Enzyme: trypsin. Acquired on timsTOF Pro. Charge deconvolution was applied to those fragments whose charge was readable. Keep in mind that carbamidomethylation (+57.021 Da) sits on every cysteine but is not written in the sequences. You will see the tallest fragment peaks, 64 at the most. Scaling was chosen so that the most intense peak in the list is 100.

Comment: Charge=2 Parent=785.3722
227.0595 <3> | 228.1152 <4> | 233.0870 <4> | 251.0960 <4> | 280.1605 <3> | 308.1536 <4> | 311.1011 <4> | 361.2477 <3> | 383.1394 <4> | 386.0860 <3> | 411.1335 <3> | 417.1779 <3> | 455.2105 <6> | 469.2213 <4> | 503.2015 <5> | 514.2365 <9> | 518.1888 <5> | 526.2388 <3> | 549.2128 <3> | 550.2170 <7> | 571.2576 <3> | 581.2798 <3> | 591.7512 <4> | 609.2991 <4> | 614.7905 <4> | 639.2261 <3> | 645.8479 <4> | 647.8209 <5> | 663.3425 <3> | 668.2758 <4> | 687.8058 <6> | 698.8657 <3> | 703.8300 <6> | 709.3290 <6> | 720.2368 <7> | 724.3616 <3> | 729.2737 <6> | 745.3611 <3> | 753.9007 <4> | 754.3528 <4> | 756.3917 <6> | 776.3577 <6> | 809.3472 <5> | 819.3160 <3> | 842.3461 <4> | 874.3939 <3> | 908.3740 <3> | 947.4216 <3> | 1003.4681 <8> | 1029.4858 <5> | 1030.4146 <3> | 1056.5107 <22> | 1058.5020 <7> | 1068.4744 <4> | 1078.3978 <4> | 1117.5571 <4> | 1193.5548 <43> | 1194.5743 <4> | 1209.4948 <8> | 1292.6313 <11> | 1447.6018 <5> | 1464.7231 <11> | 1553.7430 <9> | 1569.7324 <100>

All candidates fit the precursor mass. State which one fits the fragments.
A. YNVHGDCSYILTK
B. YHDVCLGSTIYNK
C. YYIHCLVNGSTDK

A, which is YNVHGDCSYILTK. Number of matched b and y ions: 8 for A, 1 for B and 1 for C.

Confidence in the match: 99%
Fragment assignments: 361.2477 (y3), 411.1335 (int CSY), 514.2365 (b4), 571.2576 (b5), 668.2758 (b6-18), 703.8300 (y12^2+), 776.3577 (precursor-18^2+), 1056.5107 (y9), 1078.3978 (b9-18), 1193.5548 (y10), 1209.4948 (b10), 1292.6313 (y11), 1569.7324 (precursor)